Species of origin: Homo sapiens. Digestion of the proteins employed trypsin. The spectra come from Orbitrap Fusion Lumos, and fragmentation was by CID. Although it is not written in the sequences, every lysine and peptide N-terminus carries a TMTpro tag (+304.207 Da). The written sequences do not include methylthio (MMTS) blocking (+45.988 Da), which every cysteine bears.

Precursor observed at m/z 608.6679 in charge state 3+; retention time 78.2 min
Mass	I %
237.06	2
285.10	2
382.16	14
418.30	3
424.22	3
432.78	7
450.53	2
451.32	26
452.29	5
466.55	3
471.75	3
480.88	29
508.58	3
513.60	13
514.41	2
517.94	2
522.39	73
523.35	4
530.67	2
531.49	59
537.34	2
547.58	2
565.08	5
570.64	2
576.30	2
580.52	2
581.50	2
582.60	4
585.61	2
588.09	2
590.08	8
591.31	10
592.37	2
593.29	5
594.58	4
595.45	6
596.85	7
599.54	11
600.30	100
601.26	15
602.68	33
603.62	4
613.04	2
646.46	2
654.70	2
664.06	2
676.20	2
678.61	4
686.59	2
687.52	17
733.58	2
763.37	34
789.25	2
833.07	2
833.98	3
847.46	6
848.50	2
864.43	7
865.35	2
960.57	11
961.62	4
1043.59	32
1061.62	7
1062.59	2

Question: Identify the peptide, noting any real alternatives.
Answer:
- IISDNLTYCK - 99%

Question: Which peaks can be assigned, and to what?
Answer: y1 451.32 | y2 600.30 | y3 763.37 | y4 864.43 | b1 418.30 | b5 847.46 | b6 960.57 | b7 1061.62 | b7-H2O 1043.59

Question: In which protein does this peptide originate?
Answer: Nucleolar protein 58 (NOP58, Q9Y2X3), residues 197 to 206.